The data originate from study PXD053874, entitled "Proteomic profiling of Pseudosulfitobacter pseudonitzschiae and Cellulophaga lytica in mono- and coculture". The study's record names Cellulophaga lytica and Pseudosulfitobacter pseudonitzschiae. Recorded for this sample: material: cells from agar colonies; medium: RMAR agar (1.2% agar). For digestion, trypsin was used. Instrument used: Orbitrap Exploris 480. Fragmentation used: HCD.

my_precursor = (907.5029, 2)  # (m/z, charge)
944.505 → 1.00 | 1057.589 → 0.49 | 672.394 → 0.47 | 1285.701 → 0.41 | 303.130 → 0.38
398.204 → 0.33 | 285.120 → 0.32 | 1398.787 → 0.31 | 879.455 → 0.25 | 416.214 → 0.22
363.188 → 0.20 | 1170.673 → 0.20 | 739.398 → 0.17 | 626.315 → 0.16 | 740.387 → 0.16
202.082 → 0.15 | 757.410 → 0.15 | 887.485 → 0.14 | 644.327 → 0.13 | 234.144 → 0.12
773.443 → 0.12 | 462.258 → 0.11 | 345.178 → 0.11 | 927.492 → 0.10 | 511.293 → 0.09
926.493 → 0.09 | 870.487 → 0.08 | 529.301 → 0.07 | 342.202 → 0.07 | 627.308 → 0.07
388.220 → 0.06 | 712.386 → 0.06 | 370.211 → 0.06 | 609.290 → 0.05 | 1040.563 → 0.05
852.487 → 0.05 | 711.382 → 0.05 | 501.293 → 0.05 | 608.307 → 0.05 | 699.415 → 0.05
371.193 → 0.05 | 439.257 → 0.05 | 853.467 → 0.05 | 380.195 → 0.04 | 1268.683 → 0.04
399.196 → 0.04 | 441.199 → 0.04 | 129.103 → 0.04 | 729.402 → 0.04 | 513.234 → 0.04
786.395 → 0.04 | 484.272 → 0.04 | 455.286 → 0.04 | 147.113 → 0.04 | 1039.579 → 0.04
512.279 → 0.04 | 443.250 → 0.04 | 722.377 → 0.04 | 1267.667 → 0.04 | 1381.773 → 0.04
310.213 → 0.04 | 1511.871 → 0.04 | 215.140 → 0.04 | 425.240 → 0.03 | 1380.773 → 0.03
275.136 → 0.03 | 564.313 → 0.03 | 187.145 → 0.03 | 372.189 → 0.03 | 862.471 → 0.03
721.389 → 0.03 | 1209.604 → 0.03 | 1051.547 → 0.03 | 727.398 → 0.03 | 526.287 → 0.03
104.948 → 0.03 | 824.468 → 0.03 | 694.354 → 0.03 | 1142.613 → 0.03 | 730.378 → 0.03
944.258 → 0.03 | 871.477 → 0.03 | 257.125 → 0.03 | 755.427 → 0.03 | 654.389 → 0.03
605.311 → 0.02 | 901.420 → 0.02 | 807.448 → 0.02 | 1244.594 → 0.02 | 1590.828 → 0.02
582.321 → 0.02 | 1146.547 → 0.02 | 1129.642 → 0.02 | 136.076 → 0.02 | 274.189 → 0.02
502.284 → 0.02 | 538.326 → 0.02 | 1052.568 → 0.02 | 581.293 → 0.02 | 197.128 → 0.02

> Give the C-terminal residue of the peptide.
Lysine, written K.

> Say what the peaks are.
944.505 -> y9, 1057.589 -> y10, 672.394 -> y6, 1285.701 -> y12, 303.130 -> b3, 398.204 -> b4-H2O, 285.120 -> b3-H2O, 1398.787 -> y13, 416.214 -> b4, 363.188 -> y3, 1170.673 -> y11, 739.398 -> b7-H2O, 626.315 -> b6-H2O, 740.387 -> b7-NH3, 202.082 -> b2, 757.410 -> b7, 887.485 -> y8, 644.327 -> b6, 234.144 -> y2, 773.443 -> y7, 462.258 -> y4, 345.178 -> y3-H2O, 927.492 -> y9-H2O 13C, 511.293 -> b5-H2O, 926.493 -> y9-H2O, 870.487 -> b8, 529.301 -> b5, 342.202 -> int ILD, 388.220 -> a4, 1040.563 -> y10-NH3, 852.487 -> b8-H2O, 439.257 -> int PLVE, 853.467 -> b8-NH3, 1268.683 -> y12-NH3, 129.103 -> y1-H2O, 455.286 -> int ILDL, 147.113 -> y1, 1039.579 -> y10-H2O, 443.250 -> int TILD, 1381.773 -> y13-H2O 13C, 310.213 -> int PLV, 1511.871 -> y14, 215.140 -> int TI, 1380.773 -> y13-H2O, 275.136 -> a3, 187.145 -> int TI-CO, 526.287 -> int PLVES, 1142.613 -> b11, 755.427 -> y7-H2O, 654.389 -> y6-H2O, 197.128 -> int TI-H2O

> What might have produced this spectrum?
SNTILDLIGNTPLVESK 0.99

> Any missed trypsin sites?
No, none.

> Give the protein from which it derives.
Cysteine synthase (Celly_2945, F0RC98, Cellulophaga lytica), residues 2 to 18.

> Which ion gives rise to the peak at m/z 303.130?
For m/z 303.130, the assignment is b3: the first 3 residues (SNT), charge 1+.

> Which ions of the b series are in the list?
b2, b3, b4, b5, b6, b7, b8 and b11.